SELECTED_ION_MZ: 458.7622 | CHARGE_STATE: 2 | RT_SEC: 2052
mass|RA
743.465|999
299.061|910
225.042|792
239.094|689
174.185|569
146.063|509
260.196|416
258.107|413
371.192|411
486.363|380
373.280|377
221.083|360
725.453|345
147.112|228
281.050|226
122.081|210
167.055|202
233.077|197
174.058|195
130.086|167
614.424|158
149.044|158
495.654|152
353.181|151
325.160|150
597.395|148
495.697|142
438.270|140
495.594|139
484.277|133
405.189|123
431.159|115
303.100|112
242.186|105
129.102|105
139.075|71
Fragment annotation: y1 at 147.112; y2 at 260.196; y3 at 373.280; y4 at 486.363; y5 at 614.424; y6 at 743.465; b1 at 174.058; b2 at 303.100; b3 at 431.159; y1-H2O at 129.102; y1-NH3 at 130.086; y2-H2O at 242.186; y5-NH3 at 597.395; y6-H2O at 725.453; a1 at 146.063; internal EQL-H2O at 353.181; internal EQL at 371.192; internal EQLL at 484.277
Suggested sequence: [Acetyl]-MEQLLLK, 60%; else [Acetyl]-MEQILIK, 35%
Measured neutral mass: 915.510 Da

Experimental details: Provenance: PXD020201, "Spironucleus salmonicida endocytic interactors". Sampled organism(s): Spironucleus salmonicida. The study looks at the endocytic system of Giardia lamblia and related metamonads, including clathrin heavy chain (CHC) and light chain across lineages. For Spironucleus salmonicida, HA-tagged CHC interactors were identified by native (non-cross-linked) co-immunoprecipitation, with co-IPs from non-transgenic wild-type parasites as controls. Conditions of this sample: extract: native anti-HA co-immunoprecipitation eluate. Digestion protease: trypsin. Acquisition was done on Orbitrap Fusion Lumos.